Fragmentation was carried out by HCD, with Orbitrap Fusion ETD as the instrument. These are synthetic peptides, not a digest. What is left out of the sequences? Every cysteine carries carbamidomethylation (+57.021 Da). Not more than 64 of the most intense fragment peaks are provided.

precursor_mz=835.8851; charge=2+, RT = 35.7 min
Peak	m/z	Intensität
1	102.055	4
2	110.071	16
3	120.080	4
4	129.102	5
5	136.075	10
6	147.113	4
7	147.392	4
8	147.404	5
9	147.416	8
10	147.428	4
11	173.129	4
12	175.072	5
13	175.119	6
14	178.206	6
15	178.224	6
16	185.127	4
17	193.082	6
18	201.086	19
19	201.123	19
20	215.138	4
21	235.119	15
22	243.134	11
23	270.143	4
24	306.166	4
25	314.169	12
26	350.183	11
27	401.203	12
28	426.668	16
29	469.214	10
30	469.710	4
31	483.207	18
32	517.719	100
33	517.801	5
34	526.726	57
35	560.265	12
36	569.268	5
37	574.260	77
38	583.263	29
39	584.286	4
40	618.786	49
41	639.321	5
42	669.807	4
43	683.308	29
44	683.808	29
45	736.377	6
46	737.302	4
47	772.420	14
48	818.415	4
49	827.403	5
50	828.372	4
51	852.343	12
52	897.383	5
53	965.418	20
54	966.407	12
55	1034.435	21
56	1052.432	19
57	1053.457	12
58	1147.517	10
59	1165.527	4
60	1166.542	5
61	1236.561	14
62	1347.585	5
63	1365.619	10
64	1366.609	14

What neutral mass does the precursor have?
1669.756 Da, found by subtracting 1.00728 from the m/z and multiplying the difference by 2.

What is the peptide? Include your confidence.
HPSHDYDISLAELSS 99%

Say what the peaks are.
193.082	y2
306.166	y3
235.119	b2
737.302	b6
852.343	b7
426.668	b7^2
965.418	b8
483.207	b8^2
1052.432	b9
526.726	b9^2
1165.527	b10
583.263	b10^2
1236.561	b11
618.786	b11^2
1365.619	b12
683.308	b12^2
175.072	y2-H2O
1034.435	b9-H2O
517.719	b9-H2O^2
1147.517	b10-H2O
1347.585	b12-H2O
173.129	int(IS-CO)
185.127	int(LA)
201.086	int(AE)
201.123	int(IS)
215.138	int(EL-CO)
243.134	int(EL)
314.169	int(LAE)
401.203	int(SLAE)
102.055	Imm-E
110.071	Imm-H
136.075	Imm-Y
683.808	b12^2 iso1
966.407	b8 iso1
1166.542	b10 iso1
1366.609	b12 iso1

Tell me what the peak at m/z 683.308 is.
m/z 683.308 represents b12^2, namely the first 12 residues (HPSHDYDISLAE), charge 2+.

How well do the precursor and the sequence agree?
The m/z calculates to 835.8865, so the error is -1.6 ppm.